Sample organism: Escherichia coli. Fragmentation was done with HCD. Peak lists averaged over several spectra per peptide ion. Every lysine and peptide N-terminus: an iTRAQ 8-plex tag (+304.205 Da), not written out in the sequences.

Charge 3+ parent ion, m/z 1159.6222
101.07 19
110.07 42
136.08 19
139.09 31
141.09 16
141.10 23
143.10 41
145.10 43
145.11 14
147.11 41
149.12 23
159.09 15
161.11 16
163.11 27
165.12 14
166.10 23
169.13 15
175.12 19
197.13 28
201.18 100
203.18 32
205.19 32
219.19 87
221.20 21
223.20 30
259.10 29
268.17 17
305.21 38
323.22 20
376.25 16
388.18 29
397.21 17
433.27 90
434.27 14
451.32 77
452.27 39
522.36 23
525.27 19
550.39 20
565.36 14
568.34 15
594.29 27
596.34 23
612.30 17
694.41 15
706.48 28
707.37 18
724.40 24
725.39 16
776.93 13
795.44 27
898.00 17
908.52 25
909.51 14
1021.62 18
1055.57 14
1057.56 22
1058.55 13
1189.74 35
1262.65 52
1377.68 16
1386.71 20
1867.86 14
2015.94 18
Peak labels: 451.32 is y(1), 522.36 is y(2), 706.48 is y(4), 776.93 is y(11)++, 898.00 is y(13)++, 433.27 is b(1), 596.34 is b(2), 724.40 is b(3), 795.44 is b(4), 908.52 is b(5), 1055.57 is b(6), 694.41 is y(10)-H2O++, 707.37 is b(3)-NH3, 1377.68 is b(21)-NH3++, 568.34 is a(2), 101.07 is imm(Q), 136.08 is imm(Y), 305.21 is intact tag, 434.27 is b(1) 13C, 725.39 is b(3) 13C, 909.51 is b(5) 13C
Suggested sequence: QYQALFNLEGVDLEFRDEALDAIAK (prob. 90%)
PTMs: only the fixed ones | Elemental formula: C143[13C]14H246N38[15N]2O48 | Calculated monoisotopic mass: 3475.8449 Da | Share of listed intensity explained: 31% | From protein: ATP-dependent Clp protease ATP-binding subunit ClpX (clpX, P0A6H1) | Protein's organism: Escherichia coli